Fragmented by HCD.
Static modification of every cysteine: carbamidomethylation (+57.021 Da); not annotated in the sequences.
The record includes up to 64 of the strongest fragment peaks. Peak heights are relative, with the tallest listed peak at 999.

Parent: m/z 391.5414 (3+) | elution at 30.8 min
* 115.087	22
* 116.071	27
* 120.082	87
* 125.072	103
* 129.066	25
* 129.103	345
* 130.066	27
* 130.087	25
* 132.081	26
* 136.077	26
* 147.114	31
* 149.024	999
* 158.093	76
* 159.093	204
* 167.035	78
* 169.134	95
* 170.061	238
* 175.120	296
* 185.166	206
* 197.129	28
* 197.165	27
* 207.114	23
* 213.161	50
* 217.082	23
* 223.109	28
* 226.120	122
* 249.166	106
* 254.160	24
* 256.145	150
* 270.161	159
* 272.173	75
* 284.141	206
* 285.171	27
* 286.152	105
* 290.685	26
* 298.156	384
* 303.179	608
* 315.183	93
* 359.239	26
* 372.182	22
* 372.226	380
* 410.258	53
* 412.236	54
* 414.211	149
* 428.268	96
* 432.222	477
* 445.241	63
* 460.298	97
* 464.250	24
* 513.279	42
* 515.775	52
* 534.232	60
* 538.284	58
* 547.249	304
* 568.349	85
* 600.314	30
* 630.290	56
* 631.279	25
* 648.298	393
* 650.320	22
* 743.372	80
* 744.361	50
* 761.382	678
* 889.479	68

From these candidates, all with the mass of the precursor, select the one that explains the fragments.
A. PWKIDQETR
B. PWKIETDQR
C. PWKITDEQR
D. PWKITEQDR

C fits best. b and y ions matched to peaks: 8 for A, 9 for B, 11 for C and 9 for D.

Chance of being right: 99%
Assigned peaks:
158.093  y1-NH3+
159.093  imm(W)
175.120  y1+
217.082  internal TD
254.160  b4-H2O++
256.145  a2+
284.141  b2+
286.152  y2-NH3+
303.179  y2+
315.183  internal WK
412.236  b3+
414.211  y3-H2O+
428.268  internal WKI
432.222  y3+
445.241  y7++
538.284  y8++
547.249  y4+
630.290  y5-H2O+
648.298  y5+
743.372  y6-H2O+
744.361  y6-NH3+
761.382  y6+
889.479  y7+